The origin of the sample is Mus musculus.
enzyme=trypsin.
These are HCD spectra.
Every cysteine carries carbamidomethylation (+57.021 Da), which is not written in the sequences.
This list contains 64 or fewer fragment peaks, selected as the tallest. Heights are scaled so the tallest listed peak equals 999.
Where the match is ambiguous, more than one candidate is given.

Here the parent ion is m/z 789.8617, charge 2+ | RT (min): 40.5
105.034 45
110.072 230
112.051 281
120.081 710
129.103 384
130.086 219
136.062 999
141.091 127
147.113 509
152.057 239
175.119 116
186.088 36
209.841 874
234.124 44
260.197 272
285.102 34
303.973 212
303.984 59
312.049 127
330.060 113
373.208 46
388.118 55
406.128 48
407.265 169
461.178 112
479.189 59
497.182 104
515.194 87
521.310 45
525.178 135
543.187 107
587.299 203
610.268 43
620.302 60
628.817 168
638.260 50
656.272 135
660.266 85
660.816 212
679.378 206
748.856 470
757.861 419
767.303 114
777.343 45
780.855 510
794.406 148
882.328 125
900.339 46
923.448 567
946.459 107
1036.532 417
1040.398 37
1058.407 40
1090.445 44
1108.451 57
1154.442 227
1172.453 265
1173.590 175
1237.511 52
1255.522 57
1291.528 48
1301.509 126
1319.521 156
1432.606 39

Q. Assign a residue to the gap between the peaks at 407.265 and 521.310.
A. They sit 114.045 apart, and that matches asparagine (N) (residue mass 114.043).

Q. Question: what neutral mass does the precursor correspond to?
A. Mass (neutral) 1577.709 Da, computed as (m/z − 1.00728) × 2.

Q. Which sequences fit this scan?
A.
#1 EEM[Oxidation]HLEDSANFIK (confidence 99%)

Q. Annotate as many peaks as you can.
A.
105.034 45 ?
110.072 230 immonium H
112.051 281 ?
120.081 710 immonium F
129.103 384 y1-H2O
130.086 219 y1-NH3
136.062 999 ?
141.091 127 ?
147.113 509 y1
152.057 239 ?
175.119 116 ?
186.088 36 internal AN
209.841 874 ?
234.124 44 ?
260.197 272 y2
285.102 34 internal M[Oxidation]H
303.973 212 ?
303.984 59 ?
312.049 127 ?
330.060 113 ?
373.208 46 ?
388.118 55 b3-H2O
406.128 48 b3
407.265 169 y3
461.178 112 ?
479.189 59 b4-CH4SO
497.182 104 ?
515.194 87 a4
521.310 45 y4
525.178 135 b4-H2O
543.187 107 b4
587.299 203 y10²⁺
610.268 43 ?
620.302 60 ?
628.817 168 y11-CH4SO²⁺
638.260 50 b5-H2O
656.272 135 b5
660.266 85 b11²⁺
660.816 212 y11²⁺
679.378 206 y6
748.856 470 ?
757.861 419 precursor-CH4SO²⁺
767.303 114 b6-H2O
777.343 45 ?
780.855 510 precursor-H2O²⁺
794.406 148 y7
882.328 125 b7-H2O
900.339 46 b7
923.448 567 y8
946.459 107 ?
1036.532 417 y9
1040.398 37 b9-H2O
1058.407 40 b9
1090.445 44 ?
1108.451 57 b10-CH4SO
1154.442 227 b10-H2O
1172.453 265 b10
1173.590 175 y10
1237.511 52 ?
1255.522 57 b11-CH4SO
1291.528 48 a11
1301.509 126 b11-H2O
1319.521 156 b11
1432.606 39 b12

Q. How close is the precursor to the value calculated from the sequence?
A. The expected m/z is 789.8589, making the error +3.6 ppm.

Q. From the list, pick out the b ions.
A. b3, b4, b5, b7, b9, b10, b11 and b12.